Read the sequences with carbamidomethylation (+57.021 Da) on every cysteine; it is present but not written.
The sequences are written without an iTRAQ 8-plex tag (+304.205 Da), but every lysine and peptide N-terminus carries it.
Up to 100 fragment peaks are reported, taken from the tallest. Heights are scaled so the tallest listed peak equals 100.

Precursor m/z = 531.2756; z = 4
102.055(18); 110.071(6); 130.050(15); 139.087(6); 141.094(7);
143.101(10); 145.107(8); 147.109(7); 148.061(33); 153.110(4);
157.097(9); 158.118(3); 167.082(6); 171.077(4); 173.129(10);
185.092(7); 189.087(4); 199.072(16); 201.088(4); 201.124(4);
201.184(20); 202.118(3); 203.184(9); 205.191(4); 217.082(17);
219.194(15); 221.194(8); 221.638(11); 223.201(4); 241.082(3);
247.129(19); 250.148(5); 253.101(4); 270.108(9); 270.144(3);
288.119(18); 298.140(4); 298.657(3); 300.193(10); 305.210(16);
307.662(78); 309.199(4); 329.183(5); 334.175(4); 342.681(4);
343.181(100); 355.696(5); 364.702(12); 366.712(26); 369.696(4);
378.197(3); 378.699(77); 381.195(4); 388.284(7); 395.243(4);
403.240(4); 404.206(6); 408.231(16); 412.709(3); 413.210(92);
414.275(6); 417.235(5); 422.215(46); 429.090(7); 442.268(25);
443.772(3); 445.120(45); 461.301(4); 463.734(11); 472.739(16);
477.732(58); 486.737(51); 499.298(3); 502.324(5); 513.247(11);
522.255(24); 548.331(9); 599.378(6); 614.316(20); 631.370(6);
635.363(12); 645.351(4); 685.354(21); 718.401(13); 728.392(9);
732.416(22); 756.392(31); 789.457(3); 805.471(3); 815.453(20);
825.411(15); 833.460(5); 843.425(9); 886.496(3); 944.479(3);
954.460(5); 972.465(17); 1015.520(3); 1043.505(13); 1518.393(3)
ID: HGDAASEAPSKDTVE
Match probability: 99%
Other candidates: n/a
PTMs: only the fixed ones
Formula: C75[13C]14H144N24[15N]2O33
Monoisotopic mass: 2121.0799 Da
Mass error: -3.1 ppm
Bonds covered: 10 of 14
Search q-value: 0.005
From protein: Chromogranin-A (Chga, P10354)
Ions assigned: 102.055 imm(E); 110.071 imm(H); 130.050 y1-H2O; 148.061 y1; 157.097 int. PS-CO; 167.082 int. PS-H2O; 173.129 int. TV-CO; 185.092 int. PS; 189.087 int. SE-CO; 199.072 int. SE-H2O; 201.088 int. EA; 201.124 int. TV; 217.082 int. SE; 221.638 b1++; 247.129 y2; 250.148 b2++; 270.108 int. ASE-H2O; 288.119 int. ASE; 298.140 int. EAP; 298.657 b3-H2O++; 305.210 whole tag; 307.662 b3++; 334.175 b4-H2O++; 343.181 b4++; 369.696 b5-H2O++; 378.699 b5++; 413.210 b6-H2O++; 414.275 a1; 422.215 b6++; 442.268 b1; 477.732 b7-H2O++; 486.737 b7++; 513.247 b8-H2O++; 522.255 b8++; 548.331 int. KD; 614.316 b3; 635.363 int. SKD; 685.354 b4; 728.392 a5; 732.416 int. PSKD; 756.392 b5; 825.411 b6-H2O; 833.460 int. PSKDT; 843.425 b6; 944.479 a7; 954.460 b7-H2O; 972.465 b7; 1015.520 a8; 1043.505 b8

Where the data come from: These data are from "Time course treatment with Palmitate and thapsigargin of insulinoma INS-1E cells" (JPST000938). The sample comes from Rattus rattus. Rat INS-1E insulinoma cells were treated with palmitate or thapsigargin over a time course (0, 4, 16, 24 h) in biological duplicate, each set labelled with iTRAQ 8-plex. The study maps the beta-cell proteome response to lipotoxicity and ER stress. Sample conditions: material: INS-1E insulinoma cells; strain: INS-1E. Cleaved with trypsin. Which instrument and fragmentation? LTQ Orbitrap Velos and HCD.